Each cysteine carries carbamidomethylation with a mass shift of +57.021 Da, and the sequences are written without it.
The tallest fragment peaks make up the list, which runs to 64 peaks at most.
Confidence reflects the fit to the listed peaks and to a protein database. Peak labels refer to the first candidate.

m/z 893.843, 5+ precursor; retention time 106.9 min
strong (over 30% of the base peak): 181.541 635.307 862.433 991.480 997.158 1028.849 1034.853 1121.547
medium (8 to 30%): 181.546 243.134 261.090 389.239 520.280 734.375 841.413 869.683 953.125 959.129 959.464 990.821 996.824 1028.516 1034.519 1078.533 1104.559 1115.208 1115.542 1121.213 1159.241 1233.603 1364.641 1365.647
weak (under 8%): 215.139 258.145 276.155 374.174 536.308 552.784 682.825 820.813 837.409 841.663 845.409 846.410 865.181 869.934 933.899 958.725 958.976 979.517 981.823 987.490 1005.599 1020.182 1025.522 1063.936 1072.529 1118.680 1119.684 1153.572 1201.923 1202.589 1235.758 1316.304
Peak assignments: 991.48 (y8) | 1121.55 (b29(3+) 13C) | 1034.85 (b27(3+) 13C) | 997.16 (b26(3+) 13C) | 862.43 (y7) | 635.31 (y5) | 734.38 (y6) | 959.46 (b25(3+) 13C) | 1104.56 (y9) | 996.82 (b26(3+)) | 1121.21 (b29(3+)) | 1034.52 (b27(3+)) | 959.13 (b25(3+)) | 520.28 (y4) | 389.24 (y3) | 1365.65 (y11 13C) | 1233.60 (y10) | 1364.64 (y11) | 552.78 (y9(2+)) | 276.16 (y2) | 1201.92 (b31(3+)) | 682.83 (y11(2+)) | 845.41 (y7-17) | 374.17 (int LME) | 258.15 (y2-18) | 1235.76 (b11) | 1119.68 (b10-18 13C) | 1118.68 (b10-18) | 536.31 (b5-18) | 1005.60 (b9-18)
Interpretation: EPLLTLVKEIVPYNMAHNAEHEACDLLMEIEQVDMLEK
How sure: fairly confident, 90%
Mods: only the fixed ones; Molecular formula: C195H314N48O63S4; Cleavages seen: 13 of 37; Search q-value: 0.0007; From protein: 26S proteasome non-ATPase regulatory subunit 2 (PSMD2, Q13200); Position in protein: 182-219; Organism: Homo sapiens; Precursor neutral mass: 4464.179 Da; Residues the ladder does not order: E1-V11, P12-D25, E37-K38

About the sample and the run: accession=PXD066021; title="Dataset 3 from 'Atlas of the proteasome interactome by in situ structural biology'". Species sampled: Homo sapiens. Sample details: strain: HCT116; material: cells; genotype: RPN11 biotin-TEV tagged knock-in; treatment: in situ SDA UV crosslinking. Protease: trypsin. Data were collected on Orbitrap Eclipse.